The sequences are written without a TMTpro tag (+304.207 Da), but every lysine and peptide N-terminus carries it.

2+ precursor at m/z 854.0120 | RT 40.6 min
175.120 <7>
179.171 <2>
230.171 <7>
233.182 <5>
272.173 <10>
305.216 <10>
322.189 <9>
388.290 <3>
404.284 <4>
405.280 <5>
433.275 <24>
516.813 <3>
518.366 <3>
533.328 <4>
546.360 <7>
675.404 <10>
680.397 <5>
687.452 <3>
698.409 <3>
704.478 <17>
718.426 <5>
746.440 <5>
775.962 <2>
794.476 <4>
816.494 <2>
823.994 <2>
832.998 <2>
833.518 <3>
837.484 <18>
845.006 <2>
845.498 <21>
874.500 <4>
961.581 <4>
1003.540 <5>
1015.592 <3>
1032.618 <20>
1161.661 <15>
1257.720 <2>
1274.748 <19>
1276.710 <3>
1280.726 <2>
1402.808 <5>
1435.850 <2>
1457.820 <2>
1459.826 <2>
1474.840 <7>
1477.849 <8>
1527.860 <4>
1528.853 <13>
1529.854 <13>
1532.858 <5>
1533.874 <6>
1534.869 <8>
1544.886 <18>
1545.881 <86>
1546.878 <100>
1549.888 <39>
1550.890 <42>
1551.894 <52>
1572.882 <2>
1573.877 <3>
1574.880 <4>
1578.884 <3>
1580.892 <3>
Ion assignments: 175.120 y1; 272.173 y2; 704.478 y3; 833.518 y4; 961.581 y5; 1032.618 y6; 516.813 y6^2+; 1161.661 y7; 1274.748 y8; 433.275 b1; 546.360 b2; 675.404 b3; 746.440 b4; 874.500 b5; 1003.540 b6; 1435.850 b7; 718.426 b7^2+; 687.452 y3-NH3; 816.494 y4-NH3; 1015.592 y6-NH3; 1257.720 y8-NH3; 405.280 a1; 518.366 a2; 845.006 parent-H2O^2+; 845.498 parent-NH3^2+; 305.216 tag ion
Sequence: QIEAQEKPR, probability 99%
Modified residues: only the fixed ones
Formula: C62[13C]14H129N17[15N]4O22
Monoisotopic mass: 1705.9972 Da
Explained intensity: 30%
Cleavages seen: 8 of 8
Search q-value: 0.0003
Precursor neutral mass: 1706.009 Da
Residues the ladder does not order: none

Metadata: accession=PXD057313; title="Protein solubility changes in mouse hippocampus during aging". The sample is from Mus musculus. Sample details: run type: fraction series; material: hippocampus; fraction: 40. Digestion: trypsin. Tandem mass spectra were obtained on Orbitrap Exploris 480 by means of HCD fragmentation.